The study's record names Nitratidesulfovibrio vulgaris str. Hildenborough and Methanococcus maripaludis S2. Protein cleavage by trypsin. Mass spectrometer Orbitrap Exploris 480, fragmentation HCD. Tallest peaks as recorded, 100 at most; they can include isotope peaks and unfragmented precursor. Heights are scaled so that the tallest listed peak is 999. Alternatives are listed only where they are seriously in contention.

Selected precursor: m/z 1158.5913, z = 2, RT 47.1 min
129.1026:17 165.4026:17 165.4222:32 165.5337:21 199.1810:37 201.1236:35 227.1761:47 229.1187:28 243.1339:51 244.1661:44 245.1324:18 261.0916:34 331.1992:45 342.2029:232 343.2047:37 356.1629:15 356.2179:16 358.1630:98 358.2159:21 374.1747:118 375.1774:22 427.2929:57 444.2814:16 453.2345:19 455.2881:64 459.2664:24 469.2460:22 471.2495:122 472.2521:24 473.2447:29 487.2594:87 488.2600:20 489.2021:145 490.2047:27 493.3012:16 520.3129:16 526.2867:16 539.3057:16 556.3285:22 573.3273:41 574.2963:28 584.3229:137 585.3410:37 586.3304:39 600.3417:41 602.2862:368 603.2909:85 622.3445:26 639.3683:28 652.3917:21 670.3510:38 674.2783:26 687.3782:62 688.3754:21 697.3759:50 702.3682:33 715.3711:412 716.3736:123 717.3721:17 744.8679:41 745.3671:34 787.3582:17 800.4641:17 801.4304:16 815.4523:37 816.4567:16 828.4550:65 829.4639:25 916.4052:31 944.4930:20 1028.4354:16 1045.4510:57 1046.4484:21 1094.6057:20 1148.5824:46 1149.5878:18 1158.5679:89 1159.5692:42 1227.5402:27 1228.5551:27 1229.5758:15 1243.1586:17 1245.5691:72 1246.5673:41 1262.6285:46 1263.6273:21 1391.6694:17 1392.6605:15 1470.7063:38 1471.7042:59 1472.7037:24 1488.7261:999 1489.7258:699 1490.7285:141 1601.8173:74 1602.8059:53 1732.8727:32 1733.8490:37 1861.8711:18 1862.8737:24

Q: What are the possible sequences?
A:
1. ILDIEMIPENGFELEELSPK [near certain, 99%]

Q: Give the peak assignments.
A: 244.17 y2, 331.20 y3, 444.28 y4, 573.33 y5, 702.37 y6, 815.45 y7, 944.49 y8, 1148.58 y10, 1262.63 y11, 1391.67 y12, 1488.73 y13, 744.87 y13++, 1601.82 y14, 1732.87 y15, 1861.87 y16, 227.18 b2, 342.20 b3, 455.29 b4, 584.32 b5, 715.37 b6, 828.46 b7, 129.10 y1-H2O, 1470.71 y13-H2O, 1471.70 y13-NH3, 199.18 a2, 427.29 a4, 687.38 a6, 800.46 a7, 201.12 int(LS), 229.12 int(LD), 243.13 int(IE), 245.13 int(MI), 261.09 int(EM), 356.16 int(IEM-H2O), 358.16 int(DIE), 374.17 int(IEM), 471.25 int(LDIE), 487.26 int(IEMI), 489.20 int(DIEM), 674.28 int(PENGFE), 343.20 b3 isotope, 375.18 int(IEM) isotope, 472.25 int(LDIE) isotope, 488.26 int(IEMI) isotope, 490.20 int(DIEM) isotope, 688.38 a6 isotope, 716.37 b6 isotope, 717.37 b6 2nd isotope, 745.37 y13++ isotope, 816.46 y7 isotope, 829.46 b7 isotope, 1149.59 y10 isotope, 1263.63 y11 isotope, 1472.70 y13-NH3 isotope, 1489.73 y13 isotope, 1490.73 y13 2nd isotope, 1862.87 y16 isotope

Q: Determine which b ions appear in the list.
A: b2, b3, b4, b5, b6 and b7.

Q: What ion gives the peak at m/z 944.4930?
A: The ion y8 accounts for m/z 944.4930: the last 8 residues (ELEELSPK), charge 1+.

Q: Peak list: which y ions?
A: y2, y3, y4, y5, y6, y7, y8, y10, y11, y12, y13, y14, y15 and y16.

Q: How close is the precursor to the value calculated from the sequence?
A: From the calculated m/z, 1158.5876, an error of +3.2 ppm follows.